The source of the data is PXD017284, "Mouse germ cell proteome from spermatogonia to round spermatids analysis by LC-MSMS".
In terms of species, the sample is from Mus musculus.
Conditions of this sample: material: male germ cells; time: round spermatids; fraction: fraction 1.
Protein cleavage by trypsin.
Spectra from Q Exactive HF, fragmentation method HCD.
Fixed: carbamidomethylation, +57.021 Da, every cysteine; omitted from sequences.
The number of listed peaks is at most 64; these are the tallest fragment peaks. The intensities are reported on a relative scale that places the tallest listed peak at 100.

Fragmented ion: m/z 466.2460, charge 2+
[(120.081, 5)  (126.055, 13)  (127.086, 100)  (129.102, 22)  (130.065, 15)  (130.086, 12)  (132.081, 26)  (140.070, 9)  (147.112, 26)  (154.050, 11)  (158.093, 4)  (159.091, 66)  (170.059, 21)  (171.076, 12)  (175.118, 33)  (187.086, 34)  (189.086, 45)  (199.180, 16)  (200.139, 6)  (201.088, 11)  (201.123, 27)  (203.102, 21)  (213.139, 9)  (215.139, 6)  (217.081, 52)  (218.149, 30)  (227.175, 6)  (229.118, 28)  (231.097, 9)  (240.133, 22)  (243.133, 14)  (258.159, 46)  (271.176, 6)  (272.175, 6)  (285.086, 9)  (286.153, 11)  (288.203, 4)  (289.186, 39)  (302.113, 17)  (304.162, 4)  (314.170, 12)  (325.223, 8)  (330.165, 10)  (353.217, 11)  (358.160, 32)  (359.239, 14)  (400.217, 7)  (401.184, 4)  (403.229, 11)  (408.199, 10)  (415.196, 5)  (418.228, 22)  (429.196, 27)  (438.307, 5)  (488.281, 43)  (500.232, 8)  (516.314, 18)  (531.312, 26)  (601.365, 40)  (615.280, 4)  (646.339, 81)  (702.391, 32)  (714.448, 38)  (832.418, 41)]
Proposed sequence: VWDLEAAK - high
Modifications: none | Chemical formula: C43H66N10O13 | Monoisotopic mass: 930.4811 Da | Precursor error: -3.9 ppm | Explained intensity: 41% | Bond coverage: 7 of 7
Ion assignments: {"646.34": "y6", "159.09": "Imm-W", "258.16": "a2", "832.42": "y7", "289.19": "y3", "358.16": "int DLE", "218.15": "y2", "429.20": "int DLEA", "201.12": "y2-NH3", "531.31": "y5", "147.11": "y1", "418.23": "y4", "129.10": "y1-H2O", "314.17": "int LEA", "130.09": "y1-NH3", "286.15": "b2", "408.20": "y7-NH3 2+", "400.22": "y4-H2O", "271.18": "y3-H2O", "200.14": "y2-H2O", "415.20": "int WDL", "401.18": "b3"}